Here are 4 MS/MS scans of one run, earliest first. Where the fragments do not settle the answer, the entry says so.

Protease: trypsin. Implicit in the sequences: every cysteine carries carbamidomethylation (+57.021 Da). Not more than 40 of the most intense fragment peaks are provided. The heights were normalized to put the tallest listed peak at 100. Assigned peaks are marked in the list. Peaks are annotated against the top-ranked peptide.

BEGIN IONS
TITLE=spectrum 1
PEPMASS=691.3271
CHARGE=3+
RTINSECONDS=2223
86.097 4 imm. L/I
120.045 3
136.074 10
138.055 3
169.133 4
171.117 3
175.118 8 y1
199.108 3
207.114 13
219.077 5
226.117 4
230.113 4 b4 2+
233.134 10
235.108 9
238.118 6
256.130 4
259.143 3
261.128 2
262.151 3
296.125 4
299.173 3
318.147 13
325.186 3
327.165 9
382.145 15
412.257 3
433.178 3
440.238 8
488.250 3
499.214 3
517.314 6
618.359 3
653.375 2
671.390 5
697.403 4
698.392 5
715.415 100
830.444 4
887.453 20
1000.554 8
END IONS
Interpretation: TNDKDGSAWSQLSPHICR
Posterior probability: 60%
Other contenders: SAADNPNDDTPDVASALRSR (prob. 15%)

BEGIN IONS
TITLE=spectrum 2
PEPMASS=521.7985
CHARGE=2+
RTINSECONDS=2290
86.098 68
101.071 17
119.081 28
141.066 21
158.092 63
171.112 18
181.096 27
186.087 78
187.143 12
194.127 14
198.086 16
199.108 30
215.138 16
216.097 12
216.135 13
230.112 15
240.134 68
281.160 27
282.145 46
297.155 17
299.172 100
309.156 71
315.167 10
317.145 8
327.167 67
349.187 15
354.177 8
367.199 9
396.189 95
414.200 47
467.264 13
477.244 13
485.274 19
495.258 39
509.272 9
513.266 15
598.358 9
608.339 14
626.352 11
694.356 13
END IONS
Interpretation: unknown

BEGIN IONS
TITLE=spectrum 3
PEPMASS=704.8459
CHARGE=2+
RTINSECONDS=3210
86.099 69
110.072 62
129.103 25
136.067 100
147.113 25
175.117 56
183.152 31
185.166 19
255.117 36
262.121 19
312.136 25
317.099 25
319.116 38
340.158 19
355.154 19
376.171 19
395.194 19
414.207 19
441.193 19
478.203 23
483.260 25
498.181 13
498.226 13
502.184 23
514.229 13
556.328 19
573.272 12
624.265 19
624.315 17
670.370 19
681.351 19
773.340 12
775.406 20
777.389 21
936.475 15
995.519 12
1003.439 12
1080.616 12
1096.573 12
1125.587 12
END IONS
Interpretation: none found

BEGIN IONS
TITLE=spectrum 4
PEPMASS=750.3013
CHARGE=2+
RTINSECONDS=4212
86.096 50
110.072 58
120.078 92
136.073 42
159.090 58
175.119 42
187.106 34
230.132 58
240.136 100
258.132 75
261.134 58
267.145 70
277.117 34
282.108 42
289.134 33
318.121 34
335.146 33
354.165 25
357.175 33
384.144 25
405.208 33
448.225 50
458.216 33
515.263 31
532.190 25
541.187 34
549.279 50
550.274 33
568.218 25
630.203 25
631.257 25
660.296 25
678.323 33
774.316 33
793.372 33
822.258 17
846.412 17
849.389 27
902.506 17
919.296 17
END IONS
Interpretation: no reliable match